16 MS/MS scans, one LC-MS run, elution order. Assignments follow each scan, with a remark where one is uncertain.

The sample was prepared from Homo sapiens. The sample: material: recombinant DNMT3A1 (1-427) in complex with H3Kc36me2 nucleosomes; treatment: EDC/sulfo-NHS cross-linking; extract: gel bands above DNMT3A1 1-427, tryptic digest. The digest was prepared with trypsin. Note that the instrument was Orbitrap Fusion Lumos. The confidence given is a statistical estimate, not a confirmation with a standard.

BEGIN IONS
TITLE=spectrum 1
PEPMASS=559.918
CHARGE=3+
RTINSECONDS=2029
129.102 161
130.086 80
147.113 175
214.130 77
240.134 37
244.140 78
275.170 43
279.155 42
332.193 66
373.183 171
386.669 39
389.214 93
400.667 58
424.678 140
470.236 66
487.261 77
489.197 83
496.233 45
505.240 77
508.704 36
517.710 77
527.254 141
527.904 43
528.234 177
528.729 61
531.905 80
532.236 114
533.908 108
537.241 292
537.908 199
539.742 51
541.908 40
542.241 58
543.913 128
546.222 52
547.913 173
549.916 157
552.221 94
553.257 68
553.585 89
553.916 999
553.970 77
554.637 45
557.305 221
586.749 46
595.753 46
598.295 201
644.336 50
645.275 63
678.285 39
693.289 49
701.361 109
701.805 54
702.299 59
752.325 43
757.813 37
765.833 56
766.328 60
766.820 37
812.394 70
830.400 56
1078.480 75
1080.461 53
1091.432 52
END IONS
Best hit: RSEPQPEEGSPAGGQK with an aluminium ion in place of three protons (+23.958 Da); the site is not settled
Reliability: 90%
Measured neutral mass: 1676.732 Da
Fragment assignments:
129.102	y1-H2O
130.086	y1-NH3
147.113	y1
244.140	b2
275.170	y2
279.155	y6 2+
332.193	y3
373.183	b3
389.214	y4
424.678	b7 2+
470.236	b4
489.197	b8 2+
508.704	b9-H2O 2+
517.710	b9 2+
552.221	b10-H2O 2+
553.916	parent-H2O 3+
557.305	y6
595.753	y12-H2O 2+
598.295	b5
644.336	y7
645.275	b12 2+
693.289	b14-H2O 2+
701.361	y8
702.299	b14 2+
752.325	y15-H2O 2+
757.813	b15-NH3 2+
766.328	b15 2+
812.394	y9-H2O
830.400	y9
1080.461	y11

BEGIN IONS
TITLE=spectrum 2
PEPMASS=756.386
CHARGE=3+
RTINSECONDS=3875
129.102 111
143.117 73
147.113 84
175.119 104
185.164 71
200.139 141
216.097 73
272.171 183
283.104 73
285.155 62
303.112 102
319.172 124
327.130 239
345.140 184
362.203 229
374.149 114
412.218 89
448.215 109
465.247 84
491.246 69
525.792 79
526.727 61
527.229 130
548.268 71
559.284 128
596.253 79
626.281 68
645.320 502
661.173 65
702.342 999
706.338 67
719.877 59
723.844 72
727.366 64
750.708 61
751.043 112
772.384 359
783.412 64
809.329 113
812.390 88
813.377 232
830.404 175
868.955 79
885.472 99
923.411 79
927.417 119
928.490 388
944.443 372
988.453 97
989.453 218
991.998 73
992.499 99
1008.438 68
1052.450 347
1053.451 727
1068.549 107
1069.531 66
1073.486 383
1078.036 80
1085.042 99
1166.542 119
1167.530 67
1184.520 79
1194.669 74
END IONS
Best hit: KAKVIAGMNAVE[-18.0106]ENQGPGESQK
Reliability: 80%
Measured neutral mass: 2266.136 Da
Fragment assignments:
129.102	y1-H2O
147.113	y1
200.139	b2
285.155	int. NAV
303.112	int. GMN
327.130	int. ESQ-H2O
345.140	int. ESQ
362.203	y3
374.149	int. AGMN
491.246	y4
548.268	y5
645.320	y6
702.342	y7
750.708	parent-NH3 3+
751.043	parent-NH3 3+ isotope
783.412	b15 2+
812.390	y8-H2O
813.377	y8-NH3
830.404	y8
927.417	y9-NH3
944.443	y9
1073.486	y10
1184.520	y11
1194.669	b12

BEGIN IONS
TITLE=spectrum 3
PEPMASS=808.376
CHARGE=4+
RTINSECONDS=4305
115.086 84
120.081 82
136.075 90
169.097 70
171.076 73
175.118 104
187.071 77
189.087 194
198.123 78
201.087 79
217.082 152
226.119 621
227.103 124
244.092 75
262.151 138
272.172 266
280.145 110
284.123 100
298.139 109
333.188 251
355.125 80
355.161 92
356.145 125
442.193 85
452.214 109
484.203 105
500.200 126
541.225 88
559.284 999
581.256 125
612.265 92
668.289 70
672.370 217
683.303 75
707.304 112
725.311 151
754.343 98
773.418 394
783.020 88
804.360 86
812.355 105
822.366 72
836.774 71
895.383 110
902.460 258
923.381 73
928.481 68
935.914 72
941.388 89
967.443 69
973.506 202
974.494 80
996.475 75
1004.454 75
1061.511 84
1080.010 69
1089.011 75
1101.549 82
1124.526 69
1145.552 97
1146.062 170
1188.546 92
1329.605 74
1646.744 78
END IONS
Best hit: SEPQPEEGSPAGGQKGGAPAE[-18.0106]GEGAAETLPEASR
Reliability: 15%
Other possibilities: SEPQPEEGSPAGGQKGGAPAEGE[-18.0106]GAAETLPEASR - 15%
Localization is not certain.
Measured neutral mass: 3229.475 Da
Fragment assignments (first sequence):
169.097	int. PA
175.118	y1
187.071	int. EG
189.087	a2
198.123	int. PQ-CO
201.087	int. AE
217.082	b2
226.119	int. PQ
227.103	int. EP
244.092	int. GEG
262.151	y2
280.145	y5 2+
298.139	int. PEA
333.188	y3
355.125	int. E[-18.0106]GEG
355.161	int. EPQ
356.145	int. PEE
442.193	b4
452.214	int. EPQP
484.203	int. QPEE
500.200	int. PEEGS
559.284	y5
581.256	int. PQPEE
668.289	b6
672.370	y6
773.418	y7
902.460	y8
923.381	b9-H2O
941.388	b9
973.506	y9
1061.511	y23 2+
1101.549	y11
1145.552	y25 2+
1146.062	y25 2+ isotope
1646.744	b18-H2O

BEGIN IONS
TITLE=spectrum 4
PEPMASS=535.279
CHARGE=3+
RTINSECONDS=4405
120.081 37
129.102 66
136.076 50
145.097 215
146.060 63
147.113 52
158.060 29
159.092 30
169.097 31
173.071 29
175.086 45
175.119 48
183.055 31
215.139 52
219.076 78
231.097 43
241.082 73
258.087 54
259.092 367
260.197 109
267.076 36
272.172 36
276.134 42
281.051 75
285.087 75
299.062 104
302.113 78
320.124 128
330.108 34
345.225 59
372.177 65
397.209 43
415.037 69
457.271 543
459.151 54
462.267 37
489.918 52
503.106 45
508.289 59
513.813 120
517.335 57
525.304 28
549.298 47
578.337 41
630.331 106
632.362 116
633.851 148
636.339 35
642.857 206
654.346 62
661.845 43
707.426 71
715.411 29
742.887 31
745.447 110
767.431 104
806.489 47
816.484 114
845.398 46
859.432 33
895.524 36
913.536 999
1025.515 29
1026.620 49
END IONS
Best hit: TW[+31.9898]EEIPALDKELK
Reliability: 90%
Share of listed intensity explained: 64%
Measured neutral mass: 1602.815 Da
Fragment assignments:
129.102	y1-H2O
147.113	y1
159.092	immonium W
169.097	int. PA
231.097	int. EE-CO
241.082	int. EE-H2O
259.092	int. EE
260.197	y2
302.113	b2-H2O
320.124	b2
372.177	int. EEI
397.209	int. PALD
457.271	y8 2+
513.813	y9 2+
517.335	y4
525.304	int. PALDK
578.337	y10 2+
632.362	y5
633.851	y11-H2O 2+
642.857	y11 2+
654.346	int. PALDKE
742.887	y12-H2O 2+
745.447	y6
816.484	y7
895.524	y8-H2O
913.536	y8
1026.620	y9

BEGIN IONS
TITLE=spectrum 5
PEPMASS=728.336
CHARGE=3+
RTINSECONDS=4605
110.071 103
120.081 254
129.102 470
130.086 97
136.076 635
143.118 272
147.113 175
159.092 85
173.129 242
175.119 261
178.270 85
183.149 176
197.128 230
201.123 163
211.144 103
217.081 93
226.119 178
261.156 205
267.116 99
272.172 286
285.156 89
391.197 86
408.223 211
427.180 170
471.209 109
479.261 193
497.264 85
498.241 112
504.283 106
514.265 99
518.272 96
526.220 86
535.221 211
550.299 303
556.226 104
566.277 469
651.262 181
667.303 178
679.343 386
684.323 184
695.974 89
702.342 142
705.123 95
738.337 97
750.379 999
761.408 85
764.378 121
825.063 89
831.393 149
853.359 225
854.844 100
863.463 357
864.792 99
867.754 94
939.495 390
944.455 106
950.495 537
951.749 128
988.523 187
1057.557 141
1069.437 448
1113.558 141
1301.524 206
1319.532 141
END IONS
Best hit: NK[+42.0106]HMNADTDYSIAEAAFNK as its M+1 isotope
Reliability: 85%
Other possibilities: [+42.0106]-NKHMNADTDYSIAEAAFNK as its M+1 isotope - 15%
Localization is not certain.
Share of listed intensity explained: 61%
Measured neutral mass: 2181.986 Da (M+1 peak)
Fragment assignments (first sequence):
110.071	immonium H
120.081	immonium F
129.102	y1-H2O
130.086	y1-NH3
136.076	immonium Y
143.118	immonium K(ac)
147.113	y1
173.129	int. SI-CO
201.123	int. SI
217.081	int. DT
261.156	y2
285.156	b2
391.197	y3-NH3
408.223	y3
479.261	y4
526.220	b9-H2O 2+
535.221	b9 2+
550.299	y5
651.262	b11-H2O 2+
667.303	b5
679.343	y6
738.337	b6
750.379	y7
853.359	b7
863.463	y8
950.495	y9
1069.437	b9
1113.558	y10
1301.524	b11-H2O
1319.532	b11

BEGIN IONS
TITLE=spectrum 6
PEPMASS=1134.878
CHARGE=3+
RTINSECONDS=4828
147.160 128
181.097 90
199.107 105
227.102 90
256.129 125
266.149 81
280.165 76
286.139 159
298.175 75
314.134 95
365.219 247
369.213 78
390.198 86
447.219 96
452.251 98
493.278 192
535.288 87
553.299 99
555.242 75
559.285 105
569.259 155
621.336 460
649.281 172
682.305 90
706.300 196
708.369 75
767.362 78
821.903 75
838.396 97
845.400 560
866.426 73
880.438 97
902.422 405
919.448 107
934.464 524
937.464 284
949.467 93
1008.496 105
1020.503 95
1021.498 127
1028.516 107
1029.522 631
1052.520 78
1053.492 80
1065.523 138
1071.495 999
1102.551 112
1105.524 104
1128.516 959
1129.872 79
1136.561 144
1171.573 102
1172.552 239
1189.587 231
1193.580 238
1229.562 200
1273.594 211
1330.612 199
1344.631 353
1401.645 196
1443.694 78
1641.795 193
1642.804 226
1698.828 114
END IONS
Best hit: VE[+57.0215]EASPPAVQQPTDPASPTVATTPEPVGSDAGDK
Reliability: 25%
Other possibilities: [+57.0215]-VEEASPPAVQQPTDPASPTVATTPEPVGSDAGDK - 10%
Localization is not certain.
Measured neutral mass: 3401.612 Da
Fragment assignments (first sequence):
256.129	int. ASP
266.149	int. PPA
280.165	int. PTV-H2O
286.139	b2
298.175	int. PTV
314.134	int. PTD
365.219	int. PPAV
369.213	int. PTVA
390.198	y4
493.278	int. PPAVQ
553.299	int. PASPTV
555.242	b5-H2O
569.259	int. PTDPAS
621.336	int. PPAVQQ
649.281	y7
767.362	b7
838.396	b8
845.400	y9
919.448	b9-H2O
937.464	b9
1053.492	y11-H2O
1065.523	b10
1071.495	y11
1105.524	y23 2+
1172.552	y12
1193.580	b11
1273.594	y13
1344.631	y14
1443.694	y15
1641.795	y17
1642.804	y17 isotope

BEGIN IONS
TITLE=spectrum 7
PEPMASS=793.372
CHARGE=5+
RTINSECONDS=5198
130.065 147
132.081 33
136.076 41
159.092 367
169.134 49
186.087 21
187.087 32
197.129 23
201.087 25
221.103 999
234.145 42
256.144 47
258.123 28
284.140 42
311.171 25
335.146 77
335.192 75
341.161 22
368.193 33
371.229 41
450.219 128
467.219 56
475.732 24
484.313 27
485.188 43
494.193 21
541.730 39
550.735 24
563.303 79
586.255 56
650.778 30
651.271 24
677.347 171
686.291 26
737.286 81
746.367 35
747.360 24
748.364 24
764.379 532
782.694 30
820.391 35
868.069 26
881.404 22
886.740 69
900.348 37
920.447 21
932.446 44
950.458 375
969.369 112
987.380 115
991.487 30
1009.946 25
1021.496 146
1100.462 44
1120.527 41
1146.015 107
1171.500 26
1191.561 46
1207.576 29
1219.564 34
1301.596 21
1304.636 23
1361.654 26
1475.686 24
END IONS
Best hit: MNADTDYSIAEAAFNK[+42.0106]GETAMTINGPWAWSNIDTSK
Reliability: 85%
Other possibilities: [+42.0106]-MNADTDYSIAEAAFNKGETAMTINGPWAWSNIDTSK - 5%
Localization is not certain.
Share of listed intensity explained: 40%
Measured neutral mass: 3961.824 Da
Cleavage: one end was not made by the enzyme
Fragment assignments (first sequence):
136.076	immonium Y
186.087	int. NA
201.087	int. AE
234.145	y2
256.144	int. PW-CO
258.123	int. WA
284.140	int. PW
335.192	y3
341.161	int. GPW
450.219	y4
467.219	y8-NH3 2+
475.732	y8 2+
563.303	y5
677.347	y6
746.367	y7-H2O
764.379	y7
932.446	y8-H2O
950.458	y8
1021.496	y9
1207.576	y10
1304.636	y11
1361.654	y12
1475.686	y13

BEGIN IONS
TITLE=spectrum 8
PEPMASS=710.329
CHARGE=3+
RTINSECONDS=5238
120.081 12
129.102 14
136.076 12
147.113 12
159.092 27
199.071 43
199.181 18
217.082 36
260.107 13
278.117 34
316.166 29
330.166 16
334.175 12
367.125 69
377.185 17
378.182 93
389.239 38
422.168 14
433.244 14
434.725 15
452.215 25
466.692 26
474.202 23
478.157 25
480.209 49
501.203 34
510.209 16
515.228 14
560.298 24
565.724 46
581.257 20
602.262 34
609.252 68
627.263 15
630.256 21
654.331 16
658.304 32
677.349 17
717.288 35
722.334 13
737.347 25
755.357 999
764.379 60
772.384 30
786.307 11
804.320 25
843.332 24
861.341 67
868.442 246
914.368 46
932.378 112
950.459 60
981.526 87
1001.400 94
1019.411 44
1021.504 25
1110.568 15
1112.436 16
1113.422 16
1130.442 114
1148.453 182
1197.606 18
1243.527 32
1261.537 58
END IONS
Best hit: SPSMAQDSGASELLPN[-17.0265]GDLEK
Reliability: 70%
Measured neutral mass: 2127.965 Da
Fragment assignments:
129.102	y1-H2O
147.113	y1
199.071	int. SE-H2O
217.082	int. SE
330.166	int. SEL
367.125	int. PN[-17.0265]GD
378.182	y7 2+
389.239	y3
434.725	y8 2+
474.202	b5
480.209	int. PN[-17.0265]GDL
515.228	int. PSMAQ
602.262	b6
609.252	int. PN[-17.0265]GDLE
630.256	int. PSMAQD
654.331	y13-H2O 2+
658.304	y6
717.288	b7
737.347	y7-H2O
755.357	y7
786.307	b8-H2O
804.320	b8
843.332	b9-H2O
861.341	b9
868.442	y8
914.368	b10-H2O
932.378	b10
981.526	y9
1001.400	b11-H2O
1019.411	b11
1110.568	y10
1130.442	b12-H2O
1148.453	b12
1197.606	y11
1243.527	b13-H2O
1261.537	b13

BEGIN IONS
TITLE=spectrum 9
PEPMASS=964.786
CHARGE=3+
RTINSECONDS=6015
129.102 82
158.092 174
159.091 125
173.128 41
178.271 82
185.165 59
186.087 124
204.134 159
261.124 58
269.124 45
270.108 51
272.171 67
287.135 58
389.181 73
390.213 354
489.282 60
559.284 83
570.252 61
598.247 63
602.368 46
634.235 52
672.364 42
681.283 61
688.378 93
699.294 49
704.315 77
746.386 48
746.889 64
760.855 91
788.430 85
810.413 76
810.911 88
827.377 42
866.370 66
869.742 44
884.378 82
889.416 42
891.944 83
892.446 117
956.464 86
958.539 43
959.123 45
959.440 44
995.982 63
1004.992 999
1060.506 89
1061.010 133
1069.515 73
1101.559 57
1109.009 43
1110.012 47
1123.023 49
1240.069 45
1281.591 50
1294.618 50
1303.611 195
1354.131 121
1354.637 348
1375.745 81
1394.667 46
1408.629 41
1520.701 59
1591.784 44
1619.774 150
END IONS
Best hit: NATKAGDDE[-18.0106]PEYEDGRGFGIGELVWGK
Reliability: 30%
Other possibilities: NATKAGD[-18.0106]DEPEYEDGRGFGIGELVWGK - 25%; NATKAGDD[-18.0106]EPEYEDGRGFGIGELVWGK - 25%
Localization is not certain.
Measured neutral mass: 2891.336 Da
Fragment assignments (first sequence):
129.102	y1-H2O
158.092	a2
159.091	immonium W
186.087	b2
204.134	y2
269.124	b3-H2O
270.108	b3-NH3
287.135	b3
390.213	y3
489.282	y4
602.368	y5
634.235	int. PEYED
688.378	y13 2+
788.430	y7
810.413	y15 2+
810.911	y15 2+ isotope
866.370	b9-H2O
884.378	b9
891.944	y16 2+
892.446	y16 2+ isotope
956.464	y17 2+
958.539	y9
995.982	y18-H2O 2+
1004.992	y18 2+
1060.506	y19 2+
1061.010	y19 2+ isotope
1109.009	y20-H2O 2+
1294.618	y24-H2O 2+
1303.611	y24 2+
1354.131	y25 2+
1354.637	y25 2+ isotope
1375.745	y13

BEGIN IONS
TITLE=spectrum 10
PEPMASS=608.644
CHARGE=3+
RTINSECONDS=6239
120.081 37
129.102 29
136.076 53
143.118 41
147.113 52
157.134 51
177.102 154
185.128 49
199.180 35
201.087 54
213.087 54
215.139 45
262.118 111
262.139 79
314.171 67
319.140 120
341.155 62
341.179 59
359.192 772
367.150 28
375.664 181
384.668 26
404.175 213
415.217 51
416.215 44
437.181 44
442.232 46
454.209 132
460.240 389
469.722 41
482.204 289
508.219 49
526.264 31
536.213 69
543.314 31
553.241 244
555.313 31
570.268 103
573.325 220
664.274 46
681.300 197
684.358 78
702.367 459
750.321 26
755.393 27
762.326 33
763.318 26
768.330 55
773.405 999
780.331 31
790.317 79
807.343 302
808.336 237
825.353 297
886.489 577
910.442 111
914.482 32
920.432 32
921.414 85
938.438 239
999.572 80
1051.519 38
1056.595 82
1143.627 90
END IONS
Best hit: [+57.0215]-FGGYAQSGLLAEITPDK
Reliability: 60%
Measured neutral mass: 1822.910 Da
Fragment assignments:
120.081	immonium F
129.102	y1-H2O
136.076	immonium Y
147.113	y1
157.134	int. LA-CO
177.102	a1
185.128	int. LA
201.087	int. AE
213.087	int. PD
215.139	int. IT
262.118	b2
262.139	y2
314.171	int. LAE
319.140	b3
341.179	y3-H2O
359.192	y3
415.217	int. AEIT
442.232	y4-H2O
454.209	a4
460.240	y4
482.204	b4
553.241	b5
555.313	y5-H2O
573.325	y5
664.274	b6-NH3
681.300	b6
684.358	y6-H2O
702.367	y6
750.321	b7-H2O
755.393	y7-H2O
768.330	b7
773.405	y7
807.343	b8-H2O
825.353	b8
886.489	y8
910.442	a9
920.432	b9-H2O
921.414	b9-NH3
938.438	b9
999.572	y9
1051.519	b10
1056.595	y10
1143.627	y11

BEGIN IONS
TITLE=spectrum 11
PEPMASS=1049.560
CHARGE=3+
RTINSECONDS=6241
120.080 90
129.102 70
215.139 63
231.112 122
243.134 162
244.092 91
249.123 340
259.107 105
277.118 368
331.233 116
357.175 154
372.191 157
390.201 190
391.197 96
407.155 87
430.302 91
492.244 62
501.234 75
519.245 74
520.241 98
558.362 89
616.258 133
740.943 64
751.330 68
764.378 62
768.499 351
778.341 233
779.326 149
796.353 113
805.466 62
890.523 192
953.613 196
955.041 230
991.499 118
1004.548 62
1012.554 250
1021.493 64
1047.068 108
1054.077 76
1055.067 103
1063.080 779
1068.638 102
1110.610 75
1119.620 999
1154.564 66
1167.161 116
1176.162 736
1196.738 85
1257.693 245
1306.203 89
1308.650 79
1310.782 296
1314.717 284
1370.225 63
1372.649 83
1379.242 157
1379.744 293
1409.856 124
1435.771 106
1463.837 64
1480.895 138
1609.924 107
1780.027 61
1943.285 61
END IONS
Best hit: EFLENYLLTDEGLEAVNKDK[+57.0215]PLGAVALK
Reliability: 75%
Measured neutral mass: 3145.658 Da
Fragment assignments:
120.080	immonium F
129.102	y1-H2O
215.139	int. LT
243.134	int. LE
244.092	int. EN
249.123	a2
259.107	b2-H2O
277.118	b2
331.233	y3
357.175	int. LEN
372.191	b3-H2O
390.201	b3
391.197	int. NYL
407.155	int. ENY
430.302	y4
501.234	b4-H2O
519.245	b4
520.241	int. LENY
558.362	y6
616.258	b5-NH3
740.943	y14 2+
768.499	y8
778.341	b6-H2O
779.326	b6-NH3
796.353	b6
805.466	y15 2+
890.523	y17 2+
953.613	y9
955.041	y18 2+
1012.554	y19 2+
1054.077	y20-H2O 2+
1063.080	y20 2+
1068.638	y10
1110.610	y21-H2O 2+
1119.620	y21 2+
1167.161	y22-H2O 2+
1176.162	y22 2+
1196.738	y11
1257.693	y23 2+
1306.203	y24-NH3 2+
1310.782	y12
1314.717	y24 2+
1370.225	y25-H2O 2+
1379.242	y25 2+
1379.744	y25 2+ isotope
1409.856	y13
1435.771	y26 2+
1480.895	y14
1609.924	y15
1780.027	y17

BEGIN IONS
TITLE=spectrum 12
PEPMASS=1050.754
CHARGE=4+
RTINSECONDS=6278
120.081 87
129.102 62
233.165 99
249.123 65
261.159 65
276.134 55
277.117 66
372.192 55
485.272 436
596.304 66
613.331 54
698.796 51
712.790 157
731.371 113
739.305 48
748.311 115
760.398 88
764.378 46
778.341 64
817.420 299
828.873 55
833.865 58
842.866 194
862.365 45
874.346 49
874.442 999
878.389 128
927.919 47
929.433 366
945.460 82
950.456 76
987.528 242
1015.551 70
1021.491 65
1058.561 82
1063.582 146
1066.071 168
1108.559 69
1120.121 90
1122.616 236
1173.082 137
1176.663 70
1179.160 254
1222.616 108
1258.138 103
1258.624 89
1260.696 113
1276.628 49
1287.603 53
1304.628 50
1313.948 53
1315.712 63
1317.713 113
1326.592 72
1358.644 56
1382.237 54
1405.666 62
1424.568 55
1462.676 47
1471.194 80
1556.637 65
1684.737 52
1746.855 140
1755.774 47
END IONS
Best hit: [+42.0106]-WVMWFGDGKFSVVC[+57.0215]VEKLMPLSSFC[+57.0215]SAFHQATYNK as its M+1 isotope
Reliability: 45%
Other possibilities: WVMWFGDGK[+42.0106]FSVVC[+57.0215]VEKLMPLSSFC[+57.0215]SAFHQATYNK as its M+1 isotope - 5%
Localization is not certain.
Measured neutral mass: 4198.987 Da (M+1 peak)
Fragment assignments (first sequence):
120.081	immonium F
129.102	y1-H2O
261.159	y2
596.304	y5
929.433	y16 2+
1276.628	b21 2+
1326.592	y11

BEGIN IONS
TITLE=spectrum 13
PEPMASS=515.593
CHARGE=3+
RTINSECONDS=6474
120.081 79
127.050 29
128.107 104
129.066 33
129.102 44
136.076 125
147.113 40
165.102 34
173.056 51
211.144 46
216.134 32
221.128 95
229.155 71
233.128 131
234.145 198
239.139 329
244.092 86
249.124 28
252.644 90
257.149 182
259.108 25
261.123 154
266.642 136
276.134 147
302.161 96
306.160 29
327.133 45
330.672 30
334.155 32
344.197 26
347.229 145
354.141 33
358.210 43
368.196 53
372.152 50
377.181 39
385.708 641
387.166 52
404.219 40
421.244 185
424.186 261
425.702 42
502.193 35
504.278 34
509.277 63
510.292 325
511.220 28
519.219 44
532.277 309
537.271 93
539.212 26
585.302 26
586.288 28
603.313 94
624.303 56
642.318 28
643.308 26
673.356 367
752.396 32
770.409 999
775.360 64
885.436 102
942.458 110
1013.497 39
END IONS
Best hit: [+42.0106]-LTFQAGDPYYISK
Reliability: 85%
Share of listed intensity explained: 83%
Measured neutral mass: 1543.757 Da
Fragment assignments:
120.081	immonium F
128.107	a1
129.066	int. AG
129.102	y1-H2O
136.076	immonium Y
147.113	y1
173.056	int. GD
216.134	y2-H2O
221.128	int. TF-CO
229.155	a2
233.128	int. PY-CO
234.145	y2
239.139	b2-H2O
244.092	int. AGD
249.124	int. TF
257.149	b2
261.123	int. PY
276.134	int. FQ
327.133	int. YY
347.229	y3
372.152	int. QAGD
377.181	int. TFQ
385.708	y6 2+
404.219	b3
424.186	int. PYY
504.278	a4
510.292	y4
532.277	b4
537.271	int. PYYI
539.212	int. DPYY
585.302	b5-H2O
586.288	b5-NH3
603.313	b5
624.303	int. PYYIS
643.308	b6-NH3
673.356	y5
752.396	y6-H2O
770.409	y6
775.360	b7
885.436	y7
942.458	y8
1013.497	y9

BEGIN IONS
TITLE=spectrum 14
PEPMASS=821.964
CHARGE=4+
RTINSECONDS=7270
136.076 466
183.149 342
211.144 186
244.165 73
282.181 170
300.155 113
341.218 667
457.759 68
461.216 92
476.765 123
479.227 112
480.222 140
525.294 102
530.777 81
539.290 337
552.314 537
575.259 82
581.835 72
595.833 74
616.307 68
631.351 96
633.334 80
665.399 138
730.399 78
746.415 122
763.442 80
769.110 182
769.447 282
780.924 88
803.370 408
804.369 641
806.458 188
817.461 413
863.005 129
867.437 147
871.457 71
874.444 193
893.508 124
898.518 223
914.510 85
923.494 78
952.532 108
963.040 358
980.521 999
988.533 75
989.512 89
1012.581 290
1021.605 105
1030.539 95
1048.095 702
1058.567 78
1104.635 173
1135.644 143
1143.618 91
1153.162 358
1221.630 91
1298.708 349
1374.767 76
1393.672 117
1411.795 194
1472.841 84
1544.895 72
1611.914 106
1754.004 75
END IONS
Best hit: YNGK[+57.0215]LIAYPIAVEALSLIYNKDLLPNPPK
Reliability: 50%
Other possibilities: [+57.0215]-YNGKLIAYPIAVEALSLIYNKDLLPNPPK - 15%
Localization is not certain.
Measured neutral mass: 3283.827 Da
Fragment assignments (first sequence):
136.076	immonium Y
183.149	int. PI-CO
211.144	int. PI
244.165	y2
282.181	int. PIA
300.155	int. AVE
341.218	y3
530.777	b9-NH3 2+
539.290	b9 2+
552.314	y5
595.833	b10 2+
616.307	b5-NH3
631.351	b11 2+
633.334	b5
665.399	y6
746.415	b6
769.110	y21 3+
769.447	y21 3+ isotope
780.924	b14 2+
806.458	y14 2+
817.461	b7
863.005	y15 2+
893.508	y8
898.518	y16 2+
963.040	y17 2+
980.521	b8
1012.581	y18 2+
1021.605	y9
1048.095	y19 2+
1104.635	y20 2+
1135.644	y10
1153.162	y21 2+
1298.708	y11
1411.795	y12
1611.914	y14

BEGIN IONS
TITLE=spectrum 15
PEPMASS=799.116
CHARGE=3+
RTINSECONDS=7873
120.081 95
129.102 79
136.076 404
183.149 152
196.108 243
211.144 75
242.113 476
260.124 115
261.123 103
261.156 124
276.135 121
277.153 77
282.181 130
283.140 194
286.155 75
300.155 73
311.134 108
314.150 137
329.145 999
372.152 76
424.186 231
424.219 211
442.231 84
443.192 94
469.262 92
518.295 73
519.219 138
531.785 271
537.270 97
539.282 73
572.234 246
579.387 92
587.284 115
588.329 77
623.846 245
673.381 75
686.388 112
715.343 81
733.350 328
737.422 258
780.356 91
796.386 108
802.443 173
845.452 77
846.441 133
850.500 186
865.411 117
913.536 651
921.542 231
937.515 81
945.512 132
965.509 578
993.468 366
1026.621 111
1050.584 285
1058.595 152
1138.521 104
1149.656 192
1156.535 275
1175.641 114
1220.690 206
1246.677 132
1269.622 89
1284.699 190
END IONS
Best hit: [+42.0106]-YNGKLIAYPIAVEALSLIYNK
Reliability: 60%
Measured neutral mass: 2394.326 Da
Fragment assignments:
129.102	y1-H2O
136.076	immonium Y
261.156	y2
282.181	int. PIA
300.155	int. AVE
424.219	y3
531.785	b9 2+
588.329	b10 2+
623.846	b11 2+
673.381	b12 2+
737.422	y6
802.443	b7
850.500	y7
921.542	y8
937.515	a8
965.509	b8
1050.584	y9
1149.656	y10
1175.641	b10
1220.690	y11
1246.677	b11

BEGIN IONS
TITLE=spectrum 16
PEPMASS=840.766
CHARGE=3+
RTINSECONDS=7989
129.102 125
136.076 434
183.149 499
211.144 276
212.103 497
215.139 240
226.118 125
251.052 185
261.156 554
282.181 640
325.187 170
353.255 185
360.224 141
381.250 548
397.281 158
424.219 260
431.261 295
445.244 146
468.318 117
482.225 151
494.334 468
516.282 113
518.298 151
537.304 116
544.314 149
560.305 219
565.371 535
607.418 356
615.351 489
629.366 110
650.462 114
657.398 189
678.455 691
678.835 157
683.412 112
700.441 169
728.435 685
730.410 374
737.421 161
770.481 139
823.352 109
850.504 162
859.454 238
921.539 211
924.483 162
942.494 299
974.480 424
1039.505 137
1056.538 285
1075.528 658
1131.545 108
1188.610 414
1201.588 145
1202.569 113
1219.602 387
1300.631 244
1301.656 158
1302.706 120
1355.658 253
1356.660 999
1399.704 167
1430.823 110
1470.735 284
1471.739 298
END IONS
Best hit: ELAKEFLE[-18.0106]NYLLTDEGLEAVNK
Reliability: 30%
Other possibilities: E[-18.0106]LAKEFLENYLLTDEGLEAVNK - 30%; ELAKE[-18.0106]FLENYLLTDEGLEAVNK - 30%
Localization is not certain.
Measured neutral mass: 2519.276 Da
Fragment assignments (first sequence):
129.102	y1-H2O
136.076	immonium Y
215.139	a2
261.156	y2
360.224	y3
431.261	y4
518.298	int. KEFL
560.305	y5
730.410	y7
859.454	y8
924.483	b8-H2O
942.494	b8
974.480	y9
1039.505	b9-NH3
1056.538	b9
1075.528	y10
1188.610	y11
1201.588	b10-H2O
1202.569	b10-NH3
1219.602	b10